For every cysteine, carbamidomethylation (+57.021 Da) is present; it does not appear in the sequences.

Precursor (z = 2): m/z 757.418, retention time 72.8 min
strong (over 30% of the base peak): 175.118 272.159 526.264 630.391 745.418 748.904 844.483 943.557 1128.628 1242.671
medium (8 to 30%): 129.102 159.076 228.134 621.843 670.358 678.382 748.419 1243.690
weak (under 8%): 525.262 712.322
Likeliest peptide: SALNGQVVDGGAGLKK (high, 90%)
Elemental formula: C64H112N20O22
Matched intensity: 86%
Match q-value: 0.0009
Protein's organism: Pseudomonas putida
Precursor neutral mass: 1512.821 Da
Fragment ions:
129.102  y1-H2O
159.076  b2
228.134  int(LN)
272.159  b3
621.843  y13²⁺
630.391  y7
670.358  b7
678.382  y14²⁺
745.418  y8
748.419  prec-H2O²⁺
748.904  prec-NH3²⁺
844.483  y9
943.557  y10
1128.628  y12
1242.671  y13

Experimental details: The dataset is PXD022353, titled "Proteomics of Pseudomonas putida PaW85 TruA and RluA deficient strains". Sample: Pseudomonas putida KT2440. Digestion protease: trypsin. For these measurements the instrument was LTQ Orbitrap XL.